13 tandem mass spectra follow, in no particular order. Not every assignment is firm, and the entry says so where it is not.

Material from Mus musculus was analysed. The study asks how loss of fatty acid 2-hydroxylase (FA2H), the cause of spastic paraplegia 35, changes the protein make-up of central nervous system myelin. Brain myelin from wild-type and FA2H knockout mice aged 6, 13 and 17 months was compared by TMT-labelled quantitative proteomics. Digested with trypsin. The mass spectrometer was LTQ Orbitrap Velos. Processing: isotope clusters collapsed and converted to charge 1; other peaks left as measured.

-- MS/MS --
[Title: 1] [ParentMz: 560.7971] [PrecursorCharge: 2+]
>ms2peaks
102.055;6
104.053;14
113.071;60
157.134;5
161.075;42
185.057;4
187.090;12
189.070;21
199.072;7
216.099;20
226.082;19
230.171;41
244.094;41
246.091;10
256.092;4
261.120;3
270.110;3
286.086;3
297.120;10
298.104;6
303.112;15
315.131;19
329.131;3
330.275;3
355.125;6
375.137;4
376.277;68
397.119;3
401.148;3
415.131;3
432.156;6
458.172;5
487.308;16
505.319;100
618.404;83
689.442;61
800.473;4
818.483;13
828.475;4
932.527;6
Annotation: 376.277 y1 +K[TMT6plex] | 505.319 y2 +E | 618.404 y3 +L | 689.442 y4 +A | 818.483 y5 +E | 932.527 y6 +N | 189.070 b2 +GM | 303.112 b3 +N | 432.156 b4 +E | 487.308 y2-18 | 800.473 y5-18 | 286.086 b3-17 | 415.131 b4-17 | 161.075 a2 | 216.099 NE-28 internal | 226.082 NE-18 internal | 244.094 NE internal | 246.091 MN internal | 297.120 NEA-18 internal | 315.131 NEA internal | 375.137 MNE internal | 102.055 imm(E) | 104.053 imm(M) | 230.171 intact tag
Leading candidate: GMNEALEK[TMT6plex] (confidence 0.99)
Calculated monoisotopic mass: 1119.5797 Da
Matched intensity: 83%
Protein's organism: Mus musculus
Order taken from the database: G1-M2

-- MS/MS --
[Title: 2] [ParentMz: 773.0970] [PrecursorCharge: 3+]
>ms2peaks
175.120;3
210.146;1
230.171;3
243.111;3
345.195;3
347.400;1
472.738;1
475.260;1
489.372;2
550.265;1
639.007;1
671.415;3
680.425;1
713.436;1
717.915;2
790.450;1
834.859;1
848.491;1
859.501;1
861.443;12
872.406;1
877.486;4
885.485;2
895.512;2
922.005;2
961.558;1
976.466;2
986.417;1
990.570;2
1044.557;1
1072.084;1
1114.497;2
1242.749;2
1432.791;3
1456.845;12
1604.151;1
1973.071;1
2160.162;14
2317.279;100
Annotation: 175.120 y1 +R | 475.260 y4 +TAQ | 861.443 y8 | 976.466 y9 +N[Deamidated] | 1432.791 y11 +K[TMT6plex]V | 1973.071 y17 | 345.195 b1 +[TMT6plex]-D | 713.436 b5 | 885.485 b7 +GD | 1242.749 b8 +K[TMT6plex] | 671.415 b9(2+) +V | 1456.845 b10 +N[Deamidated] | 922.005 b14(2+) | 1072.084 b17(2+) +TAQ | 848.491 b13-18(2+) | 2317.279 prec | 230.171 intact tag
Leading candidate: [TMT6plex]-DLAALGDK[TMT6plex]VN[Deamidated]SLGETAQR (confidence 0.90)
Calculated monoisotopic mass: 2316.2691 Da
Matched intensity: 77%
Protein's organism: Mus musculus
Order taken from the database: L2-L5, G6-D7, S11-E14, T15-Q17

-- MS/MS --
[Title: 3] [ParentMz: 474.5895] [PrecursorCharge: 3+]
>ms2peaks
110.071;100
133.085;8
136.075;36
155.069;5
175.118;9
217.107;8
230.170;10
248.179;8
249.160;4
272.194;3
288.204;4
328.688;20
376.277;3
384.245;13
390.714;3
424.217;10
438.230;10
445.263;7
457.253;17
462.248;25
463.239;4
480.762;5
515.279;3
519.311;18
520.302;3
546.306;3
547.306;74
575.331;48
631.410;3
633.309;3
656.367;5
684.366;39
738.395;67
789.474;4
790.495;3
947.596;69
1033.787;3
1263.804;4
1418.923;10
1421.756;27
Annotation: 175.118 y1 +R | 288.204 y2 +L | 462.248 y3 +C[Propionamide] | 575.331 y4 +I | 738.395 y5 +Y | 438.230 y6(2+) +H | 384.245 b2 +[TMT6plex]-PG | 547.306 b3 +Y | 684.366 b4 +H | 424.217 b5(2+) +Y | 480.762 b6(2+) +I | 519.311 a3 | 656.367 a4 | 1421.756 prec | 110.071 imm(H) | 136.075 imm(Y) | 230.170 intact tag
Leading candidate: [TMT6plex]-PGYHYIC[Propionamide]LR (confidence 0.99)
Calculated monoisotopic mass: 1420.7488 Da
Matched intensity: 72%
Order taken from the database: P1-G2

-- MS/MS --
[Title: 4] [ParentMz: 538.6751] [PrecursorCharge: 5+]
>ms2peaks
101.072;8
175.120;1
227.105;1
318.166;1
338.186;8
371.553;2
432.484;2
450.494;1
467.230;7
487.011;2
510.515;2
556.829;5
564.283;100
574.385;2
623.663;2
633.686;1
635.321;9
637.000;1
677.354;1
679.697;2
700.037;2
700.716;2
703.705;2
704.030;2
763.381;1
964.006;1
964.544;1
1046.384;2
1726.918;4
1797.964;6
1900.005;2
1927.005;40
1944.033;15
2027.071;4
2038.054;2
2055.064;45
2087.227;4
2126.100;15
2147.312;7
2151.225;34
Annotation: no assignments
Leading candidate: unknown

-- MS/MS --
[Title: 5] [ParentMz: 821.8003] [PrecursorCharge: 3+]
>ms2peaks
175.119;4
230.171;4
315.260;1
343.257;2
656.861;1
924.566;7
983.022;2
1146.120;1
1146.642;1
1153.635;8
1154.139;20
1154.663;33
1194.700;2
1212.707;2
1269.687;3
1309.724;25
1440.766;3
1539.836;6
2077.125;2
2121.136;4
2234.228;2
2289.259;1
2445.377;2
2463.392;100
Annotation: 175.119 y1 +R | 924.566 y8 | 1154.663 y10 +MV | 1269.687 y11 +N[Deamidated] | 2121.136 y16 | 343.257 b1 +[TMT6plex]-I | 1194.700 b6 | 1309.724 b7 +N[Deamidated] | 1440.766 b8 +M | 1539.836 b9 +V | 2077.125 b14 | 2289.259 b16 +VI | 315.260 a1 | 2463.392 prec | 230.171 intact tag
Leading candidate: [TMT6plex]-IMESFK[TMT6plex]N[Deamidated]MVPQQALVIR (confidence 0.90)
Calculated monoisotopic mass: 2462.3795 Da
Matched intensity: 83%
Order taken from the database: M2-K6, P10-L14, V15-I16

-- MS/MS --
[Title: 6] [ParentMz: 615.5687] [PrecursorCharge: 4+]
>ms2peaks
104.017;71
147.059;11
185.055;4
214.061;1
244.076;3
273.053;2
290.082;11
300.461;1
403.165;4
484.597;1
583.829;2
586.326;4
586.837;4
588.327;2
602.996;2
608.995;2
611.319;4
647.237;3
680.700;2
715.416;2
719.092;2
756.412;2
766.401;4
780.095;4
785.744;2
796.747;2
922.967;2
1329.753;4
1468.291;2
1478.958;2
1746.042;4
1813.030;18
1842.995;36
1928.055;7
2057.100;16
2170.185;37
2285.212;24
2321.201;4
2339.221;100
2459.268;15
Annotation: 1329.753 y10 | 1813.030 y14 | 1928.055 y15 +D | 2057.100 y16 +E | 2170.185 y17 +L | 2285.212 y18 +D | 290.082 b2 +C[Propionamide]D | 403.165 b3 +L | 647.237 b5 +ED | 147.059 a1 | 611.319 prec-17(4+) | 2459.268 prec
Leading candidate: C[Propionamide]DLEDERVVGK[TMT6plex]EQGQNLAR (confidence 0.90)
Calculated monoisotopic mass: 2458.2437 Da
Matched intensity: 36%
Order taken from the database: E6-V9, G10-R19

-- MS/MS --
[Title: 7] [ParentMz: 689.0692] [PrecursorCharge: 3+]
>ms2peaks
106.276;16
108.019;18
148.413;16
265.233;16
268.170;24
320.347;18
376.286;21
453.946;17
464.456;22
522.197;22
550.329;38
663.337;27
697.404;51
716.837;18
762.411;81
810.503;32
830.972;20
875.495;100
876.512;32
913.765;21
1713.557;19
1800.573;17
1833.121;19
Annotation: 376.286 y1 +K[TMT6plex] | 550.329 y2 +C[Propionamide] | 697.404 y3 +F | 663.337 b4 | 762.411 b5 +V | 875.495 b6 +I | 830.972 y12-17(2+) | 268.170 PIG internal
Leading candidate: [TMT6plex]-SAGW[Dioxidation]VIPIGLLFC[Propionamide]K[TMT6plex] (confidence 0.35); anything else (confidence 0.65)

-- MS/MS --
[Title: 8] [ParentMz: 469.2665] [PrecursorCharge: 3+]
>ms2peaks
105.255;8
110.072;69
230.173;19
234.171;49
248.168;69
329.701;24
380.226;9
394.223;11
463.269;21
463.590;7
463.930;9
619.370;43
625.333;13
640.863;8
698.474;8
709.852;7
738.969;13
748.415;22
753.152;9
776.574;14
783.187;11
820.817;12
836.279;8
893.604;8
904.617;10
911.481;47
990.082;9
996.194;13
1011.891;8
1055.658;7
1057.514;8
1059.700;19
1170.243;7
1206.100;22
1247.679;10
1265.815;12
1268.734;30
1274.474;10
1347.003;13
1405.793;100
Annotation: 619.370 y3 +NK[TMT6plex]E | 748.415 y4 +E | 911.481 y5 +Y | 1268.734 y6 +K[TMT6plex] | 248.168 b2(2+) +HK[TMT6plex] | 329.701 b3(2+) +Y | 394.223 b4(2+) +E | 463.269 prec-18(3+) | 463.590 prec-17(3+) | 1405.793 prec | 110.072 imm(H) | 230.173 intact tag
Leading candidate: HK[TMT6plex]YENK[TMT6plex]E (confidence 0.90)
Calculated monoisotopic mass: 1404.7767 Da
Matched intensity: 58%
Protein's organism: Mus musculus
Order taken from the database: N5-E7

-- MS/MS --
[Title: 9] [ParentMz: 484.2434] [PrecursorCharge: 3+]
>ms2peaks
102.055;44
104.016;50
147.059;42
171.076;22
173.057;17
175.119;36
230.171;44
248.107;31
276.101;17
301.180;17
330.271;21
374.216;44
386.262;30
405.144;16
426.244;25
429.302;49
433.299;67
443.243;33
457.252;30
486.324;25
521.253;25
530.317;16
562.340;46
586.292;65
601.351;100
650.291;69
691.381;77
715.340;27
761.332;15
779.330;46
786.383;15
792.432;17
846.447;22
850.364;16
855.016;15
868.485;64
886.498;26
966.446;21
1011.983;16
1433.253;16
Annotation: 175.119 y1 +R | 374.216 y3 +AQ | 521.253 y4 +M[Oxidation] | 650.291 y5 +E | 779.330 y6 +E | 850.364 y7 +A | 429.302 b2 +AK[TMT6plex] | 486.324 b3 +G | 601.351 b4 +D | 301.180 b4(2+) | 457.252 y4-64 | 586.292 y5-64 | 715.340 y6-64 | 761.332 y6-18 | 530.317 K[TMT6plex]GD internal | 102.055 imm(E) | 230.171 intact tag
Leading candidate: AK[TMT6plex]GDAEEM[Oxidation]AQR (confidence 0.99)
Calculated monoisotopic mass: 1449.7085 Da
Matched intensity: 49%
Protein's organism: Mus musculus
Order taken from the database: A1-K2, A9-Q10

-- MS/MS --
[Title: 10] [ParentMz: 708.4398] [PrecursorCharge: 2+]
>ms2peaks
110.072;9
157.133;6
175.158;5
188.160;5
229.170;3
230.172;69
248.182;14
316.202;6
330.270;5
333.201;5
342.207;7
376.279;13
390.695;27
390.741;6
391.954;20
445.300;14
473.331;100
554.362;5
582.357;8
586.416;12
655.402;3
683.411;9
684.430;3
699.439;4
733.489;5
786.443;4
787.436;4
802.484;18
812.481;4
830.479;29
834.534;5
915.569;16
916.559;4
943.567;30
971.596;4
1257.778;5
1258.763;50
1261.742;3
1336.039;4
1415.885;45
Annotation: 376.279 y1 +K[TMT6plex] | 473.331 y2 +P | 586.416 y3 +L | 733.489 y4 +F | 834.534 y5 +T | 971.596 y6 +H | 445.300 b2 +K[TMT6plex]S | 582.357 b3 +H | 683.411 b4 +T | 342.207 b4(2+) | 830.479 b5 +F | 943.567 b6 +L | 333.201 b4-18(2+) | 330.270 a1 | 554.362 a3 | 802.484 a5 | 915.569 a6 | 699.439 prec-18(2+) | 1415.885 prec | 110.072 imm(H) | 230.172 intact tag
Leading candidate: K[TMT6plex]SHTFLPK[TMT6plex] (confidence 0.70); [TMT6plex]-KSHTFLPK[TMT6plex] (confidence 0.20)
These differ only in where the modification sits.
Protein's organism: Mus musculus

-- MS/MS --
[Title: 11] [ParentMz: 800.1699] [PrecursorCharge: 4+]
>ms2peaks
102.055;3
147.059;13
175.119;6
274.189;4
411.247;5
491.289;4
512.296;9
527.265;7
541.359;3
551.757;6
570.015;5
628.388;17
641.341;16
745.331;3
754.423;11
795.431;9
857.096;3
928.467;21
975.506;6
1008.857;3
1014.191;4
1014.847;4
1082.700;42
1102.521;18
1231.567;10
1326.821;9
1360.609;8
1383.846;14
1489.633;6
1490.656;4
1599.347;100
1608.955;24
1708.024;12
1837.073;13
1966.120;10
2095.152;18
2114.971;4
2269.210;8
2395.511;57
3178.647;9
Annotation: 175.119 y1 +R | 274.189 y2 +V | 411.247 y3 +H | 512.296 y4 +T | 641.341 y5 +E | 754.423 y6 +L | 928.467 y7 +C[Propionamide] | 1102.521 y8 +C[Propionamide] | 551.757 y8(2+) | 1231.567 y9 +E | 1360.609 y10 +E | 1489.633 y11 +E | 745.331 y11(2+) | 2114.971 y17 | 857.096 y19(3+) +PK[TMT6plex] | 628.388 b4 | 1082.700 b6 +PK[TMT6plex] | 1326.821 b8 +PF | 1383.846 b9 +G | 1608.955 b11 +PQ | 1708.024 b12 +V | 1837.073 b13 +E | 1966.120 b14 +E | 2095.152 b15 +E | 2269.210 b16 +C[Propionamide] | 527.265 PFGPQ internal | 102.055 imm(E)
Leading candidate: [TMT6plex]-DLGIPK[TMT6plex]PFGPQVEEEC[Propionamide]C[Propionamide]LETHVR via the M+1 peak (confidence 0.99)
Calculated monoisotopic mass: 3195.6462 Da
Matched intensity: 58%
Protein's organism: Mus musculus
Order taken from the database: D1-I4, P5-K6, P7-F8, P10-Q11

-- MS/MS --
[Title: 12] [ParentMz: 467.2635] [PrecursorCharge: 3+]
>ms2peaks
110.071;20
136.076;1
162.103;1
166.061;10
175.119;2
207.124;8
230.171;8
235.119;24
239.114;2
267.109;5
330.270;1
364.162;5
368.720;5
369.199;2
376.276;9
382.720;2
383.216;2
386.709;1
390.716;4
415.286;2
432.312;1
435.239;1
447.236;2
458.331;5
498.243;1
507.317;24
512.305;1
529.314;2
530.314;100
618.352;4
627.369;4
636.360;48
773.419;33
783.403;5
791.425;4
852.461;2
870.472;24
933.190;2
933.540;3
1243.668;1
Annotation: 376.276 y1 +K[TMT6plex] | 507.317 y2 +M | 636.360 y3 +E | 773.419 y4 +H | 870.472 y5 +P | 415.286 b2 +[TMT6plex]-KG | 530.314 b3 +D | 627.369 b4 +P | 382.720 b5(2+) +H | 447.236 b6(2+) +E | 618.352 y3-18 | 852.461 y5-18 | 512.305 b3-18 | 330.270 a1 | 207.124 PH-28 internal | 235.119 PH internal | 239.114 HE-28 internal | 267.109 HE internal | 364.162 PHE internal | 110.071 imm(H) | 230.171 intact tag
Leading candidate: [TMT6plex]-KGDPHEMK[TMT6plex] (confidence 0.65); K[TMT6plex]GDPHEMK[TMT6plex] (confidence 0.30)
These differ only in where the modification sits.
Protein's organism: Mus musculus

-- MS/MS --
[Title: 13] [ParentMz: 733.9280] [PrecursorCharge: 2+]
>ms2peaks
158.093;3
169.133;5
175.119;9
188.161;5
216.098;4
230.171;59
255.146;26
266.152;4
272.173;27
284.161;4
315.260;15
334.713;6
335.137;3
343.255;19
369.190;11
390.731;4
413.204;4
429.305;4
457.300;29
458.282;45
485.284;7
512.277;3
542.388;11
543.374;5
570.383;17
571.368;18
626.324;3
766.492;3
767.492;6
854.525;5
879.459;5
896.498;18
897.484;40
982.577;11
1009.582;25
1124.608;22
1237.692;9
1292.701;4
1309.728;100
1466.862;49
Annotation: 175.119 y1 +R | 272.173 y2 +P | 485.284 y4 +VN | 896.498 y8 | 1009.582 y9 +I | 1124.608 y10 +N[Deamidated] | 343.255 b1 +[TMT6plex]-L | 458.282 b2 +N[Deamidated] | 571.368 b3 +I | 767.492 b5 +PV | 854.525 b6 +S | 982.577 b7 +Q | 158.093 y1-17 | 255.146 y2-17 | 369.190 y3-17 | 315.260 a1 | 543.374 a3 | 1466.862 prec | 216.098 SQ internal | 266.152 PVS-18 internal | 284.161 PVS internal | 230.171 intact tag
Leading candidate: [TMT6plex]-LN[Deamidated]IPVSQVNPR (confidence 0.99)
Calculated monoisotopic mass: 1465.8456 Da
Matched intensity: 60%
Order taken from the database: P4-V5, V8-N9